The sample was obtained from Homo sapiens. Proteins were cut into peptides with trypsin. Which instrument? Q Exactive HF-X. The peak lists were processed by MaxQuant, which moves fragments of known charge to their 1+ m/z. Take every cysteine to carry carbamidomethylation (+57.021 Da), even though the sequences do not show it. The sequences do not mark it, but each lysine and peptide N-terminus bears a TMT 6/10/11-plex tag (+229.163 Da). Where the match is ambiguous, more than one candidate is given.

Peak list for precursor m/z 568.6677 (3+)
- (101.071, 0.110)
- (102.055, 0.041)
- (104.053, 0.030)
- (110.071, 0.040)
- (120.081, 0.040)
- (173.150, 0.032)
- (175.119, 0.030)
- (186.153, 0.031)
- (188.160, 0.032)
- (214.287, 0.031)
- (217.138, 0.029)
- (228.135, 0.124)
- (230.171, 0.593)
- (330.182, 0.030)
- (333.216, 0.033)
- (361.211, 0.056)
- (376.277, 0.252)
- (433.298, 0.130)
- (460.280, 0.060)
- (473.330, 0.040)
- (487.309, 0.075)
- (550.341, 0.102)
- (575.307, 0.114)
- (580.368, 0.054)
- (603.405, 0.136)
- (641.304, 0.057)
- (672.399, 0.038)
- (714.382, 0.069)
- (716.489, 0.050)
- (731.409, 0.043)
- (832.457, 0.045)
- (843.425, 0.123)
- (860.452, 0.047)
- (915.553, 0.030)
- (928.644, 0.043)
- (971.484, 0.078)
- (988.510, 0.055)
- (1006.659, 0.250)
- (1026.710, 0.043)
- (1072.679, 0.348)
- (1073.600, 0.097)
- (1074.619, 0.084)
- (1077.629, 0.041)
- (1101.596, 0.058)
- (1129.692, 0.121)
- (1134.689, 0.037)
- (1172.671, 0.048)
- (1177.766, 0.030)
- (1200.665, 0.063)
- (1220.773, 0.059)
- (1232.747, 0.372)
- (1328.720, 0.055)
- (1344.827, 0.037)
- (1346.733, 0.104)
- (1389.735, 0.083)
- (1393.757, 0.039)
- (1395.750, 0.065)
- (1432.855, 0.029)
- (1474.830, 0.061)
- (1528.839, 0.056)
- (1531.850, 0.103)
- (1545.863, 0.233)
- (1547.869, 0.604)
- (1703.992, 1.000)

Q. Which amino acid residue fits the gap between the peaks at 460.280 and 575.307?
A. Between the peaks lies a gap of 115.027, matching aspartate (D), for which the residue mass is 115.027.

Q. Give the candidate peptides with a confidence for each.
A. MVDREQLVQK
How sure: 0.99
Lower-ranked matches: n/a

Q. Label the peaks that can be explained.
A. 101.07: imm Q | 102.06: imm E | 104.05: imm M | 230.17: tag ion | 333.22: a1 | 361.21: b1 | 376.28: y1 | 460.28: b2 | 487.31: y2-17 | 575.31: b3 | 603.41: y3 | 672.40: y9^2 | 714.38: b4-17 | 716.49: y4 | 731.41: b4 | 832.46: a5 | 843.43: b5-17 | 860.45: b5 | 971.48: b6-17 | 988.51: b6 | 1073.60: a7 | 1101.60: b7 | 1129.69: y7 | 1172.67: a8 | 1200.67: b8 | 1328.72: b9 | 1703.99: prec

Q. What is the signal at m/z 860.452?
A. m/z 860.452 corresponds to b5, i.e. the first 5 residues (MVDRE), charge 1+.